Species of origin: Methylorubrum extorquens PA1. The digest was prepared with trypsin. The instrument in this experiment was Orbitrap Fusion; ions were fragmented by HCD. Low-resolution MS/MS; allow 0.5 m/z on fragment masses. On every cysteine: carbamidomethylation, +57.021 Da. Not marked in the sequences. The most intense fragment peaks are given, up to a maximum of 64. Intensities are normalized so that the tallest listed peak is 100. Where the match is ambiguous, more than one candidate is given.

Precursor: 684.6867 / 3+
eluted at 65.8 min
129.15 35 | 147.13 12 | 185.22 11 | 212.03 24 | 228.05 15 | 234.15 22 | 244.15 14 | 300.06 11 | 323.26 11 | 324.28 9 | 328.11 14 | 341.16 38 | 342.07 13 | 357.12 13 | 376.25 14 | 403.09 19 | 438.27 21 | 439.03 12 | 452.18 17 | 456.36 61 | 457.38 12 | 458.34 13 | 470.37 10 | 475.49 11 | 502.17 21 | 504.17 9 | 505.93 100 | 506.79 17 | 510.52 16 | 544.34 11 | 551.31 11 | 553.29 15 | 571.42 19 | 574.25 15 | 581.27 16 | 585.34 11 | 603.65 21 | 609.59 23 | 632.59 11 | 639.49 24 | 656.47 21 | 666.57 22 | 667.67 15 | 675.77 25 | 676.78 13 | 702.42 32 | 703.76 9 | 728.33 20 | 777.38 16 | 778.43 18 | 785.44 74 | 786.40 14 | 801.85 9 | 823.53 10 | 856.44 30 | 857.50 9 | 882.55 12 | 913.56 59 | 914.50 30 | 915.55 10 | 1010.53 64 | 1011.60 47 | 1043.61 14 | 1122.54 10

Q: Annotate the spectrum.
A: y1 +K 147.13, y2 +S 234.15, y5 +AFE 581.27, y6 +F 728.33, y7 +G 785.44, y8 +A 856.44, y10 +PG 1010.53, y10(2+) 505.93, y13(2+) +PNE 675.77, b6 702.42, y1-H2O 129.15, b4-H2O 456.36, b8 or y9 913.56, y7 iso1 786.40, y8 iso1 857.50, y10 iso1 1011.60

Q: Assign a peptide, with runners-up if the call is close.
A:
* VKFVVEPNEPGAGFAFESK | 99%

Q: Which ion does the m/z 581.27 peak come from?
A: m/z 581.27 is y5: the last 5 residues (AFESK), charge 1+.

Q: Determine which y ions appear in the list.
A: y1, y2, y5, y6, y7, y8, y10 and y13.